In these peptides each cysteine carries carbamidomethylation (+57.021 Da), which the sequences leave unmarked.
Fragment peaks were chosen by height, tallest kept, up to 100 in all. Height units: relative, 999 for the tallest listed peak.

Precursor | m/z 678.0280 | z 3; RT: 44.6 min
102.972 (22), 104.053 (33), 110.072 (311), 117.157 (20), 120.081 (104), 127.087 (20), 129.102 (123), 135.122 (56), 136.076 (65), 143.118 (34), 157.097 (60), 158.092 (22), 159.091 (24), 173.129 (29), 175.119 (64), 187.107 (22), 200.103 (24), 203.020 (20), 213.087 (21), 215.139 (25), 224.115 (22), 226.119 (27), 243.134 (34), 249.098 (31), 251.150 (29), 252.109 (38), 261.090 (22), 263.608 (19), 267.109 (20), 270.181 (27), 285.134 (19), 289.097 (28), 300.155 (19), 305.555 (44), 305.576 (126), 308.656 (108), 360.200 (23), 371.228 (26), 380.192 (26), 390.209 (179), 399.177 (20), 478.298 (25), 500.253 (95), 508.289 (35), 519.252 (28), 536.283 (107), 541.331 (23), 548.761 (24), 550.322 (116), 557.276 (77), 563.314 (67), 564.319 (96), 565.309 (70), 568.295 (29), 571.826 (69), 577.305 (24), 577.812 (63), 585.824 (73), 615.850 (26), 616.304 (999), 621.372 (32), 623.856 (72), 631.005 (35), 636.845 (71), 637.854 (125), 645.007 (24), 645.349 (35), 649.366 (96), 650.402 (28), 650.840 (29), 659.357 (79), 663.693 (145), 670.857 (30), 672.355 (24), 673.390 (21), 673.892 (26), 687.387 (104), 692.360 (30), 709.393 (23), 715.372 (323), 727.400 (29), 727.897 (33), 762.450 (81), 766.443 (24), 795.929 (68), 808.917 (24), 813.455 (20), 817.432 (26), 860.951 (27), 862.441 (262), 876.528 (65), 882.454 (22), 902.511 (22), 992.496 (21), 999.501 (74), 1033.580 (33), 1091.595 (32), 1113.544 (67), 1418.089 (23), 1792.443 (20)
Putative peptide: VGIEHLLR(cit)NHFVPEAGSR (90%)
Modifications: citrullination on R8
Precursor mass error: -1.4 ppm
Backbone bonds with an ion: 15 of 17
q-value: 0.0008
Taxon: Mus musculus
Residues the ladder does not order: A15-S17
Fragment ions:
m/z 110.072: imm H
m/z 120.081: imm F
m/z 129.102: a2
m/z 157.097: b2
m/z 158.092: y1-NH3
m/z 175.119: y1
m/z 215.139: IE-CO internal
m/z 224.115: NH-CO internal
m/z 243.134: IE internal
m/z 249.098: EH-H2O internal
m/z 251.150: HL internal
m/z 252.109: NH internal
m/z 267.109: EH internal
m/z 270.181: b3
m/z 285.134: HF internal
m/z 300.155: GIE internal
m/z 308.656: y6++
m/z 380.192: IEH internal
m/z 390.209: y4
m/z 399.177: NHF internal
m/z 500.253: y9++
m/z 508.289: b9-H2O++
m/z 519.252: y5
m/z 536.283: b5
m/z 548.761: y10-NH3++
m/z 557.276: y10++
m/z 577.305: b10-NH3++
m/z 585.824: b10++
m/z 616.304: y6
m/z 621.372: a6
m/z 645.007: y17+++
m/z 649.366: b6
m/z 650.840: b11-NH3++
m/z 659.357: b11++
m/z 672.355: parent-NH3+++
m/z 692.360: y12++
m/z 715.372: y7
m/z 762.450: b7
m/z 808.917: y14-NH3++
m/z 817.432: y14++
m/z 862.441: y8
m/z 902.511: b8-NH3
m/z 999.501: y9
m/z 1033.580: b9
m/z 1113.544: y10

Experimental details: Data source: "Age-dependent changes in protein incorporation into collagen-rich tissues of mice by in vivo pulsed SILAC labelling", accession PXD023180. Sampled organism(s): Mus musculus. The sample: treatment: pulsed SILAC heavy lysine diet. Digestion of the proteins employed trypsin. Frag. method: HCD.